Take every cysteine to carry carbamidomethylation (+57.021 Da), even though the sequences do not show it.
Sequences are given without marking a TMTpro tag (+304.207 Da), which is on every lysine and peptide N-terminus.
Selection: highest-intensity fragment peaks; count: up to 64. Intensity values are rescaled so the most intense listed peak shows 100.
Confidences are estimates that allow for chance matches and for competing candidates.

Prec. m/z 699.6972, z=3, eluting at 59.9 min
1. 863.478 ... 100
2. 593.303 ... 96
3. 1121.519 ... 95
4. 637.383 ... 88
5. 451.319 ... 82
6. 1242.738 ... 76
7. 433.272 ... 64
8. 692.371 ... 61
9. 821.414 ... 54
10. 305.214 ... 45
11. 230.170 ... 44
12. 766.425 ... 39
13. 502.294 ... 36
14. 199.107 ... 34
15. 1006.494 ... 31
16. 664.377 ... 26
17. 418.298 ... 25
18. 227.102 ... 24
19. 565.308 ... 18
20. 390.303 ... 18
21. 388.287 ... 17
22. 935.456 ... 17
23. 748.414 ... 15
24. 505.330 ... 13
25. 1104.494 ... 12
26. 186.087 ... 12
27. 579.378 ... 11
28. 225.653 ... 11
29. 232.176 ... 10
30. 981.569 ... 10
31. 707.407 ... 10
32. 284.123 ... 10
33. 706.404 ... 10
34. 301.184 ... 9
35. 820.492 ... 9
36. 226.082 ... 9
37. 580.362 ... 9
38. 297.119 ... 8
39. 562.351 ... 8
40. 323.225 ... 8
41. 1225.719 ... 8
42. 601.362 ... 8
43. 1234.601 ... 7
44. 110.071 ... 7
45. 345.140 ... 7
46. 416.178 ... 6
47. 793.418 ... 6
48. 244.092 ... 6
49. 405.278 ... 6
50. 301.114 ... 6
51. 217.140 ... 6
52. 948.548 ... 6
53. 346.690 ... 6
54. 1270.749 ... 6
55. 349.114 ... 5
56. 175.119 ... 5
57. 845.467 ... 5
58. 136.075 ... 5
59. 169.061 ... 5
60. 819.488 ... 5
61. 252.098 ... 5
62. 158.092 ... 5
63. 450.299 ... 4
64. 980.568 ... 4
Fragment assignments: 451.319: y(1), 580.362: y(2), 637.383: y(3), 766.425: y(4), 863.478: y(5), 433.272: b(1), 593.303: b(2), 692.371: b(3), 821.414: b(4), 935.456: b(5), 1006.494: b(6), 1121.519: b(7), 1234.601: b(8), 562.351: y(2)-H2O, 748.414: y(4)-H2O, 845.467: y(5)-H2O, 1104.494: b(7)-NH3, 405.278: a(1), 565.308: a(2), 664.377: a(3), 793.418: a(4), 158.092: internal NA-CO, 186.087: internal NA, 199.107: internal PE-CO, 226.082: internal EN-H2O, 227.102: internal PE, 244.092: internal EN, 284.123: internal PEG, 301.114: internal NAD, 305.214: tag ion
Best candidate: QCVENADLPEGEK (confidence 99%)
Modifications: only the fixed ones
Formula: C76[13C]14H147N19[15N]4O31S
Precursor error: -0.4 ppm
Bond coverage: 12 of 12
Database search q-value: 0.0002
Protein match: 26S proteasome non-ATPase regulatory subunit 1 (Psmd1, Q3TXS7)
Position in protein: 111-123
Organism: Mus musculus
Measured neutral mass: 2096.070 Da
Stretches of unproven order: none

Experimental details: The sample comes from Mus musculus. Cell lysis in SDS/TEAB, S-trap trypsin digestion, TMTpro labelling, basic pH fractionation into 12 concatenated fractions; part analysed as total proteome, rest Fe-NTA phosphopeptide enriched; nanoLC C18 120 min gradient, Orbitrap Eclipse DDA. The sample: material: chondrocytes; extract: total protein (unenriched); fraction: 01. Peptides were produced with trypsin as the protease.